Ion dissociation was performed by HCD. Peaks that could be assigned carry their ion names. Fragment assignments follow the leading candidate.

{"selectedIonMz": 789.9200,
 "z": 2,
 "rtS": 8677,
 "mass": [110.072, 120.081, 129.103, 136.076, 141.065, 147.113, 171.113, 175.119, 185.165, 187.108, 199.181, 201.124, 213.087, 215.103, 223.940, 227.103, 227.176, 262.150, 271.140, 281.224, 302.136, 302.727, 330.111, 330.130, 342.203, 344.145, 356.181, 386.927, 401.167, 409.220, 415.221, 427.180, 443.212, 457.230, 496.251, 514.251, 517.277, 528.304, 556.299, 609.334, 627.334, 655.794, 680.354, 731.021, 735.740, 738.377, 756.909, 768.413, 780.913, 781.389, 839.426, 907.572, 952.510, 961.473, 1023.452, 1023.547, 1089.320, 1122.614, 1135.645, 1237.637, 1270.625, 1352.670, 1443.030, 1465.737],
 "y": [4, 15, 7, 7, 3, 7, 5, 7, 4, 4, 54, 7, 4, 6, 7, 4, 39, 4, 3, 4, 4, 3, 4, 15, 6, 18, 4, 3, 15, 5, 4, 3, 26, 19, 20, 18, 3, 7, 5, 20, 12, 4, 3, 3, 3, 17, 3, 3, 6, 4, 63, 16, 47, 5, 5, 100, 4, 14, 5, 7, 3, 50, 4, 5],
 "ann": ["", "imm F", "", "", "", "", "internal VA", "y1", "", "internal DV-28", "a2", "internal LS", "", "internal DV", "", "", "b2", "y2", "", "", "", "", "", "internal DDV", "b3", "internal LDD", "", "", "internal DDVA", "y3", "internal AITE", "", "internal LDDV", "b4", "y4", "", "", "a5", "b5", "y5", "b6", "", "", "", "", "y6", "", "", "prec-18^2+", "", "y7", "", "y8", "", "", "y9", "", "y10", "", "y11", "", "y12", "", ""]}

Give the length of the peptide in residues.
14 residues.

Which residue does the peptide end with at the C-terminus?
R, arginine.

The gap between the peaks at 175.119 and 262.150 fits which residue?
With a residue mass of 87.032, serine (S) matches the gap of 87.031.

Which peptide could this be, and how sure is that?
  ILDDVAITELSFSR (confident)

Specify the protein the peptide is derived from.
Prohibitin-2 (PHB2, Q99623), residues 178 to 191.

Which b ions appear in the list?
b2, b3, b4, b5 and b6.

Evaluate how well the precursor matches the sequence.
The expected m/z is 789.9223, making the error -2.9 ppm.